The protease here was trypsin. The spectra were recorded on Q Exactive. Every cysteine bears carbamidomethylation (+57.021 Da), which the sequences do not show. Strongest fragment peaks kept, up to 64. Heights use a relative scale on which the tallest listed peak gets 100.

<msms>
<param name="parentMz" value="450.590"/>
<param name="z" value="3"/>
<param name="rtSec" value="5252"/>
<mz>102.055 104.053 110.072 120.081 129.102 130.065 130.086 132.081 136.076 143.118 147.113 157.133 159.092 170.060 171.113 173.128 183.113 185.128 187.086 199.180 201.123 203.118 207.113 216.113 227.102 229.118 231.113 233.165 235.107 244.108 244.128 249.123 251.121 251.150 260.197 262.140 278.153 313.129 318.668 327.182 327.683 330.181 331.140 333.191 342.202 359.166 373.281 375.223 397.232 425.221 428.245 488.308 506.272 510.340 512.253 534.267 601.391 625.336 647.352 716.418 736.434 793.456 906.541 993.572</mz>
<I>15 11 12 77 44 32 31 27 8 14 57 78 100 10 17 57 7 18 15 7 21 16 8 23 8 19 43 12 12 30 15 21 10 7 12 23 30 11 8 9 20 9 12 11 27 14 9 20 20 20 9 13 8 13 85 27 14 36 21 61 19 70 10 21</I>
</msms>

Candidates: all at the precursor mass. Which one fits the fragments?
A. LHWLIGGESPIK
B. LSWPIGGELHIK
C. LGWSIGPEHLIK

Option C. How many b and y ions match? 3 for A, 4 for B and 10 for C.

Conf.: secure
Assignments:
  159.092 immonium W
  793.456 y(7)
  147.113 y(1)
  129.102 y(1)-H2O
  130.086 y(1)-NH3
  993.572 y(9)
  397.232 y(7)²⁺
  736.434 y(6)
  171.113 b(2)
  102.055 immonium E
  143.118 a(2)
  510.340 y(4)
  260.197 y(2)
  331.140 int GWS
  110.072 immonium H
  313.129 int GWS-H2O
  906.541 y(8)
  373.281 y(3)